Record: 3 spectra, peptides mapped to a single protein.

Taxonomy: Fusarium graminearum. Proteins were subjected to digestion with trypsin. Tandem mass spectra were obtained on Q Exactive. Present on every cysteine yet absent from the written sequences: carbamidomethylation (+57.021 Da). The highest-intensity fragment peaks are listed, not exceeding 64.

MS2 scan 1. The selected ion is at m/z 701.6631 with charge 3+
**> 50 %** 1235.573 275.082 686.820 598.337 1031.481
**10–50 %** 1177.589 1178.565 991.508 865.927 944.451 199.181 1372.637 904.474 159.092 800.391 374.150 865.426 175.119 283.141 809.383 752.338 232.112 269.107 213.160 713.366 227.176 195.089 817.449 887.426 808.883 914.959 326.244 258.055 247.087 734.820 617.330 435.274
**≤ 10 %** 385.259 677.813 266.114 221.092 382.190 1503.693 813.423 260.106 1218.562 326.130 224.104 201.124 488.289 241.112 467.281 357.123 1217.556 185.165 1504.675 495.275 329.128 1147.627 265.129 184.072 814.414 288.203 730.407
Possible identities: {"NCVLLMHGFSGSSDYFIR": "very strong, 99%"}
Peak identities:
ion	m/z
y1	175.119
int VL-CO	185.165
int HG	195.089
int LL-CO	199.181
int VL	213.160
int LL	227.176
int CV-CO	232.112
int MH-CO	241.112
a2	247.087
b2-NH3	258.055
int CV	260.106
int MH	269.107
b2	275.082
y2	288.203
int MHG	326.130
int VLL	326.244
b3-NH3	357.123
b3	374.150
int LMH	382.190
y3	435.274
int LLMH	495.275
y4	598.337
y12-H2O 2+	677.813
y12 2+	686.820
y5	713.366
y13 2+	752.338
y6	800.391
y14 2+	808.883
y14 2+ isotope	809.383
y15 2+	865.426
y15 2+ isotope	865.927
y7	887.426
y16 2+	914.959
y8	944.451
y9	1031.481
y10	1178.565
y11-H2O	1217.556
y11-H2O isotope	1218.562
y11	1235.573
y12	1372.637

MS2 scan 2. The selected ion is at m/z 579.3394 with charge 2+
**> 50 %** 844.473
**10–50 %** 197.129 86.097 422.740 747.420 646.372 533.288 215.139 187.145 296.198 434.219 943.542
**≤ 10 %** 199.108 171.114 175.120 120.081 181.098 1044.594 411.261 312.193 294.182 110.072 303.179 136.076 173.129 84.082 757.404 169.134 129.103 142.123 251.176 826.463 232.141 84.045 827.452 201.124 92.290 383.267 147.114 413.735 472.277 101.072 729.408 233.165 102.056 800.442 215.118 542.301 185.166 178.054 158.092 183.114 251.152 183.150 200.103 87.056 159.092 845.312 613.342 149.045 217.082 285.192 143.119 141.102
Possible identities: {"ITVPTLVMAGR": "very strong, 99%"}
Peak identities:
ion	m/z
Imm-L/I	86.097
y1-NH3	158.092
int PT-CO	171.114
int TV-CO	173.129
y1	175.120
int PT-H2O	181.098
int TV-H2O	183.114
a2	187.145
b2-H2O	197.129
int PT	199.108
int TV	201.124
y2-NH3	215.118
b2	215.139
y2	232.141
int PTL-H2O	294.182
b3-H2O	296.198
y3	303.179
int PTL	312.193
a4	383.267
b4	411.261
y8-H2O 2+	413.735
y8 2+	422.740
y4	434.219
y9 2+	472.277
y5	533.288
int PTLVM	542.301
int PTLVMA	613.342
y6	646.372
y7-H2O	729.408
y7	747.420
y8-H2O	826.463
y8-NH3	827.452
y8	844.473
y9	943.542
y10	1044.594

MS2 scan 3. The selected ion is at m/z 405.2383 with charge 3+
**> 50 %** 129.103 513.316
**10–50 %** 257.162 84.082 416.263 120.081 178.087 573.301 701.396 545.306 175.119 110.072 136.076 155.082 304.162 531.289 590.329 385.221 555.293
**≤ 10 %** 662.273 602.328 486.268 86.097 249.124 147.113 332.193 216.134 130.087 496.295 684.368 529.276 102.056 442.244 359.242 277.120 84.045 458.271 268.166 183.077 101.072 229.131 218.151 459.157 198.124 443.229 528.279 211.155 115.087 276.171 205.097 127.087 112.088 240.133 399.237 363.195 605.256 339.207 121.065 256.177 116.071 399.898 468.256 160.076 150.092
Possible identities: {"RVETSKPGLAR": "very strong, 99%"}
Peak identities:
ion	m/z
Imm-E-H2O	84.045
Imm-K-NH3	84.082
Imm-L/I	86.097
Imm-E	102.056
Imm-R-NH3	112.088
y1	175.119
y2-NH3	229.131
b2	256.177
y5 2+	257.162
int PGL	268.166
y3	359.242
b3	385.221
precursor-H2O 3+	399.237
y4	416.263
a4	458.271
b4-H2O	468.256
b4	486.268
y5	513.316
a5	545.306
b5-H2O	555.293
b5	573.301
b6-NH3	684.368
b6	701.396

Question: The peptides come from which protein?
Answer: AB hydrolase-1 domain-containing protein (FUG_LOCUS425969, A0A2H3HEG9, Gibberella zeae).

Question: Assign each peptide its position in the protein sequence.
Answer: NCVLLMHGFSGSSDYFIR (32-49), ITVPTLVMAGR (240-250), RVETSKPGLAR (266-276).

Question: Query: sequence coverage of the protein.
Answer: In residues: 40 of 309, or 13%.